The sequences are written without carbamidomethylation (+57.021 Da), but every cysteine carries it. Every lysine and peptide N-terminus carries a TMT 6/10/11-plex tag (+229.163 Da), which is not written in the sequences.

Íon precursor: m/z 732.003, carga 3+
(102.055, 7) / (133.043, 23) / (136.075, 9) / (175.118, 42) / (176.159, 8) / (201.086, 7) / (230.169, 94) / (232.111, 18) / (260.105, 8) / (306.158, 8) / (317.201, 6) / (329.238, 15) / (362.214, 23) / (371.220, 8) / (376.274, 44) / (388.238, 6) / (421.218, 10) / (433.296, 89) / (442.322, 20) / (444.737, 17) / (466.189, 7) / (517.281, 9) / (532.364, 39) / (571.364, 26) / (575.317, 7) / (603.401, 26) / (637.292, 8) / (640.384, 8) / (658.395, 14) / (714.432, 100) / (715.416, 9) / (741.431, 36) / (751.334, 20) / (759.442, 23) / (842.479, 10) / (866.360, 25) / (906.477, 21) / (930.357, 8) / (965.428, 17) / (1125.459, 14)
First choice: VLESTM(+15.99)VCVDNSEYM(+15.99)R, high
PTMs: oxidation on M6 and oxidation on M15
Elemental formula: C87[13C]4H149N22[15N]O33S3
Calculated monoisotopic mass: 2192.9955 Da
Bonds covered: 8 of 15
Protein match: 26S proteasome non-ATPase regulatory subunit 4 (Psmd4, O35226)
Measured neutral mass: 2192.987 Da
Order not fixed by the main ion series: V7-V9, D10-M15
Peaks accounted for: 102.06 immonium E, 133.04 immonium C(cam), 136.08 immonium Y, 175.12 y1, 230.17 whole tag, 329.24 b1, 421.22 y3-CH4SO, 442.32 b2, 571.36 b3, 637.29 y5-CH4SO, 640.38 b4-H2O, 658.40 b4, 741.43 b5-H2O, 751.33 y6-CH4SO, 759.44 b5, 842.48 b6-CH4SO, 866.36 y7-CH4SO, 906.48 b6, 930.36 y7, 965.43 y8-CH4SO, 1125.46 y9-CH4SO

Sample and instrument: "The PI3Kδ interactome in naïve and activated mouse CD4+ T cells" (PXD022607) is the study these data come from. Sample origin: Mus musculus. Sample conditions: material: CD4+ T cell blasts; extract: streptavidin affinity purification; mixed: p110δ-AviTag vs control pull-down, unstimulated vs TCR-stimulated. The sample was digested using trypsin. Tandem mass spectra were obtained on Q Exactive Plus by means of HCD fragmentation.